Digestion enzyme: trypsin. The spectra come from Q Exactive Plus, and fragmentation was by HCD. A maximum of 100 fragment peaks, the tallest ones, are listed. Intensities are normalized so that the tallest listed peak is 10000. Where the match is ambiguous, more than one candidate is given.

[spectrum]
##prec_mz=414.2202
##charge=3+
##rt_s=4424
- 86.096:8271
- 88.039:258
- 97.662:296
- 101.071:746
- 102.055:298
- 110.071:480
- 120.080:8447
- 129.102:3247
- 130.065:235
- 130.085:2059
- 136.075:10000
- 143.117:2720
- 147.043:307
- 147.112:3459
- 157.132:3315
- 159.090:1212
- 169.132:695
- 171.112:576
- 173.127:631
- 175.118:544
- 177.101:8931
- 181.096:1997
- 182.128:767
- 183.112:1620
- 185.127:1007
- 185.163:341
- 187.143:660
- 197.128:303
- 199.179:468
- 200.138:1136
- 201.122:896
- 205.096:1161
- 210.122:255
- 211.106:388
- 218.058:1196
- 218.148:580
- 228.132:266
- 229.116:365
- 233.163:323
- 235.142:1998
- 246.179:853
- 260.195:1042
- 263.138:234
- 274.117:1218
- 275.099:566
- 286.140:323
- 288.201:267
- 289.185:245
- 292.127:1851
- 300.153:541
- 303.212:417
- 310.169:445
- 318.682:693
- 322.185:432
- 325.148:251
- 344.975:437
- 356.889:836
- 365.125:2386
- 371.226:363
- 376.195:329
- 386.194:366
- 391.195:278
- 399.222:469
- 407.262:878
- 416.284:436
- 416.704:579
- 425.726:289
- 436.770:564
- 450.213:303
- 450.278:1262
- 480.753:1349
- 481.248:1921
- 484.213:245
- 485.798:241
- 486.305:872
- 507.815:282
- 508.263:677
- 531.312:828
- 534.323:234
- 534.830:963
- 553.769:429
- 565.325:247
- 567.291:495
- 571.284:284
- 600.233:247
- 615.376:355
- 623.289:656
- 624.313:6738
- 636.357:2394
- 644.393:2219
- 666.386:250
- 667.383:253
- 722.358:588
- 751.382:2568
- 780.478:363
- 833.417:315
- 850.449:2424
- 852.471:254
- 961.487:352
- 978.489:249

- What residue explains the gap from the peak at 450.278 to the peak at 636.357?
  For a gap of 186.079, the match is tryptophan (W), with residue mass 186.079.

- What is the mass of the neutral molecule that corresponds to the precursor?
  1239.639 Da, found by subtracting 1.00728 from the m/z and multiplying the difference by 3.

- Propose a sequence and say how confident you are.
  VYQVN(+0.98)WFRK
Conf.: confident, 99%

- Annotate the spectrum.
  immonium Q 101.071
immonium F 120.080
y1-H2O 129.102
y1-NH3 130.085
immonium Y 136.075
y1 147.112
immonium W 159.090
a2 235.142
b2 263.138
y2 303.212
y4-NH3 2+ 310.169
y4 2+ 318.682
y5 2+ 376.195
b3 391.195
y6 2+ 425.726
y3 450.278
y7-NH3 2+ 481.248
y8 2+ 571.284
y4 636.357
y5 751.382
y6-NH3 833.417
y6 850.449
y7-NH3 961.487

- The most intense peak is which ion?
  The peak at m/z 136.075 belongs to immonium Y, i.e. the immonium ion of tyrosine.